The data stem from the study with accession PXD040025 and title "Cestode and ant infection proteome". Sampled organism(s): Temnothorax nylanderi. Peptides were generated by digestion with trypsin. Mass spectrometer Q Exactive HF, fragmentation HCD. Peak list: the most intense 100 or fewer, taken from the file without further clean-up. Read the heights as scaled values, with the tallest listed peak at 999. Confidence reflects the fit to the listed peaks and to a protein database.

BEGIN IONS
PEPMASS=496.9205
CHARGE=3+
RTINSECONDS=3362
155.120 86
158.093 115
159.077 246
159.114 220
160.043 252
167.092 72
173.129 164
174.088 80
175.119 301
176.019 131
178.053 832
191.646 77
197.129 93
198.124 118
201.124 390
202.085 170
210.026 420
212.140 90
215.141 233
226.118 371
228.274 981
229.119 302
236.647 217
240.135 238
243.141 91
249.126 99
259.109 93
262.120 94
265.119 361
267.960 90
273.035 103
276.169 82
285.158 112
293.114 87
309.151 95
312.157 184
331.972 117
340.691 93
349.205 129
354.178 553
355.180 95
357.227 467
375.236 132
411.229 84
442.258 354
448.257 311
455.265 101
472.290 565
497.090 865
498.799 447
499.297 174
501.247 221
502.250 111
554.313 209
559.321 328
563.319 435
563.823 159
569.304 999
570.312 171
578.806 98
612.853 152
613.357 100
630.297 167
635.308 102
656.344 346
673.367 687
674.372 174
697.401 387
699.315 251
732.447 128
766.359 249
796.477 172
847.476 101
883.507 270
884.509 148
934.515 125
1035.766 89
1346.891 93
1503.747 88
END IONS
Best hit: (cam)-PAQFESVNSPVTR
P(correct): 0.75
Competing matches: none
Measured neutral mass: 1487.740 Da
Assigned peaks:
- y(1), 175.12
- y(2), 276.17
- y(3), 375.24
- y(4), 472.29
- y(4)^2+, 236.65
- y(5), 559.32
- y(6), 673.37
- b(2), 226.12
- b(3), 354.18
- b(4), 501.25
- b(5), 630.30
- y(1)-NH3, 158.09
- y(3)-H2O, 357.23
- y(4)-NH3, 455.27
- y(6)-NH3, 656.34
- b(6)-H2O, 699.32
- a(2), 198.12
- b(3) isotope, 355.18
- b(4) isotope, 502.25
- y(6) isotope, 674.37